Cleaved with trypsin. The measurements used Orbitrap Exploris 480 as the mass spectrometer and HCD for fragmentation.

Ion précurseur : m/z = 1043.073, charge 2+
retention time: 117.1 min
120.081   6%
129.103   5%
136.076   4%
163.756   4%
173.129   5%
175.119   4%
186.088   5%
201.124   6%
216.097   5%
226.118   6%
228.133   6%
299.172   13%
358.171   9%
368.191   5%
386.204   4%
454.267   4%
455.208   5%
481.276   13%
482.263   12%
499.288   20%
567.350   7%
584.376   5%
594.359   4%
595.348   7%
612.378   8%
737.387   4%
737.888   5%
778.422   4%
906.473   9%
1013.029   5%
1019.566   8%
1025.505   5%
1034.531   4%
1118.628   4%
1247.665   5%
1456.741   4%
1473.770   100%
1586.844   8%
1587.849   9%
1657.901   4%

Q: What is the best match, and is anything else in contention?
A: SLLNALPEEVIQQTFNLR (0.99)

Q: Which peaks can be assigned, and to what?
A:
1473.770  y12
499.288  b5
299.172  internal-LNA
481.276  b5-H2O
482.263  b5-NH3
906.473  y7
358.171  internal-QQT
1587.849  y13 isotope
1586.844  y13
1019.566  y8
612.378  b6
595.348  b6-NH3
120.081  imm. F
201.124  b2
228.133  internal-LN
173.129  a2
737.888  y12++ isotope
584.376  a6
1247.665  y10
186.088  internal-NA
594.359  b6-H2O
778.422  y6
737.387  y12++
1456.741  y12-NH3
175.119  y1
1118.628  y9
1657.901  y14

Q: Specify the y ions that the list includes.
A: y1, y6, y7, y8, y9, y10, y12, y13 and y14.

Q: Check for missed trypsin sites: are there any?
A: No.

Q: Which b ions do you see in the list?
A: b2, b5 and b6.